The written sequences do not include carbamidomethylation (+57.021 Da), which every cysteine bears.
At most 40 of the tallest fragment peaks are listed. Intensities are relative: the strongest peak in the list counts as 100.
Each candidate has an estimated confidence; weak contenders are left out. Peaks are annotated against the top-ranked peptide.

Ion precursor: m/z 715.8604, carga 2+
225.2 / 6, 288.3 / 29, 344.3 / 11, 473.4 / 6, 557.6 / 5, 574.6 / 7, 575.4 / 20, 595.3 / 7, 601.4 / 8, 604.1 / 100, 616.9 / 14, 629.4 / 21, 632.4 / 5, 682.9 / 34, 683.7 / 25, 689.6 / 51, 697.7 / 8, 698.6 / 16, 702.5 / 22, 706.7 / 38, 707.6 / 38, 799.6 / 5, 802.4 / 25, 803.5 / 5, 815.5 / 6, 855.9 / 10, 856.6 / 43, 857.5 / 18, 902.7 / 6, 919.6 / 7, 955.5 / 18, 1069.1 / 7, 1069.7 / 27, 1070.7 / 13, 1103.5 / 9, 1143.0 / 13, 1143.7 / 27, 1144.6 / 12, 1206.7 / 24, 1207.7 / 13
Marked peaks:
y2 +LR	288.3
y5 +PED	629.4
y7 +GL	799.6
y8 +G	856.6
y9 +V	955.5
y10 +N	1069.7
y11 +H	1206.7
y11^2	604.1
b2 +SH	225.2
b5 +HNV	575.4
b6 +G	632.4
b7 +G	689.6
b8 +L	802.4
b11 +PED	1143.7
b3-H2O	344.3
prec-H2O^2	706.7
b8 isotope	803.5
y8 isotope	857.5
y10 isotope	1070.7
b11 isotope	1144.6
y11 isotope	1207.7
Candidate: SHHNVGGLPEDLR (confidence 99%)
PTMs: none | Molecular formula: C60H95N21O20 | Precursor mass error: +0.0 ppm | Share of listed intensity explained: 67% | From protein: GMP synthase [glutamine-hydrolyzing] (guaA, B1XLR5) | Position in protein: 372-384

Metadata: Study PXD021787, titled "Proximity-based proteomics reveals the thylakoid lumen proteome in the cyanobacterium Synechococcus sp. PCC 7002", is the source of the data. The study covers Synechococcus sp. and Picosynechococcus sp. PCC 7002. Experimental condition: strain: PCC 7002; material: cells; medium: A+ medium, 37 °C, continuous light; treatment: biotin-phenol 2.5 mM 30 min then H2O2 10 mM 1 min (APEX2 labelling); extract: streptavidin enrichment of biotinylated proteins, on-bead trypsin digest. Digestion was done with trypsin. Tandem mass spectra were obtained on Q Exactive HF-X. Fragment m/z values are accurate only to about 0.5.